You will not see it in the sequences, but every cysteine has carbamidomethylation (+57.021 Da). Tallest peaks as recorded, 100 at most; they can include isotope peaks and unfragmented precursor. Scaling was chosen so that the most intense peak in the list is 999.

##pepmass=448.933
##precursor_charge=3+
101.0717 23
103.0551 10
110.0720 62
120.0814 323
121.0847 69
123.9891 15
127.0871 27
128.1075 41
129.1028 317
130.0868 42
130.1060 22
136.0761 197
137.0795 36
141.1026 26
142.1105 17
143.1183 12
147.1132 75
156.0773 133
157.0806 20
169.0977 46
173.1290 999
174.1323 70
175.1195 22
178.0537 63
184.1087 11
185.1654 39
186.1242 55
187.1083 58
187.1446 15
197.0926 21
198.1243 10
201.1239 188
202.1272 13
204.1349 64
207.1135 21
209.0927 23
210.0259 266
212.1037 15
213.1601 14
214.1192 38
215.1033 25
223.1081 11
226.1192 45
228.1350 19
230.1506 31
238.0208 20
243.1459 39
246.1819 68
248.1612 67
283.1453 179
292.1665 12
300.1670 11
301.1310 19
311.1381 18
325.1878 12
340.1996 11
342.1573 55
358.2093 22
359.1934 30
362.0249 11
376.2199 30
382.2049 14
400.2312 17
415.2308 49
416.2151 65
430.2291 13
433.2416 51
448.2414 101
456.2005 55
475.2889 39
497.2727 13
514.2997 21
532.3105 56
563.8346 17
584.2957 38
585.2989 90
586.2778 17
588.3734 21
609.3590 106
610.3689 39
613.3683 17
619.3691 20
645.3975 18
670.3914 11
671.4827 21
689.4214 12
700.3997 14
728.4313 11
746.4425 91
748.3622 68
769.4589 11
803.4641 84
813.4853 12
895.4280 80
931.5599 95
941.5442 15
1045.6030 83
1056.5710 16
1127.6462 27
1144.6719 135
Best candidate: unassigned

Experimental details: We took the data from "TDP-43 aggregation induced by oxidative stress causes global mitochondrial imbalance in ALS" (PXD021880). This one is from Mus musculus. enzyme=trypsin. Data acquired on Q Exactive HF. Fragments with a clear isotope pattern were recalculated as singly charged ions.